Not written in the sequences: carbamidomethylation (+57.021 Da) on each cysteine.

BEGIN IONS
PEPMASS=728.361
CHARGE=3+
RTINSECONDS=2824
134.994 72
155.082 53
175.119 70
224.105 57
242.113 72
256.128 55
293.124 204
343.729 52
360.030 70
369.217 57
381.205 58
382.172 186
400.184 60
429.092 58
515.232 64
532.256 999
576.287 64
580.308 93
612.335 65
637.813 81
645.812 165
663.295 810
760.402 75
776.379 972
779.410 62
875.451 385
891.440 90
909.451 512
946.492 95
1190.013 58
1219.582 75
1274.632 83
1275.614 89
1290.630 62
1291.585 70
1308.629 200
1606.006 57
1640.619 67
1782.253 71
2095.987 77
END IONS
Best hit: PGTLPNPTMPGSSAVLMPMER
ID confidence: 0.99
Modifications: none; Formula: C93H155N25O29S3; Calculated mass: 2182.0585 Da; Matched intensity: 78%; Cleavages seen: 11 of 20; Source protein: Cyclic AMP-responsive element-binding protein 5 (CREB5, Q02930); Position in protein: 180-200; Organism: Homo sapiens; Neutral mass: 2182.061 Da; Order taken from the database: P1-G2, P5-N6, P7-M9, P10-S13, P18-E20
Annotated peaks:
175.12 y1 +R
532.26 y4 +PME
663.30 y5 +M
776.38 y6 +L
875.45 y7 +V
946.49 y8 +A
1274.63 y12
637.81 y12++
155.08 b2 +PG
256.13 b3 +T
369.22 b4 +L
580.31 b6 +PN
909.45 b9 +PTM
1308.63 b14
515.23 y4-NH3
760.40 b8-H2O
891.44 b9-H2O
1219.58 b13-H2O
1290.63 b14-H2O
1291.59 b14-NH3
224.11 PGS-H2O internal
242.11 PGS internal
400.18 PGSSA internal

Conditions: The sample was obtained from Homo sapiens. The data were collected using HCD fragmentation.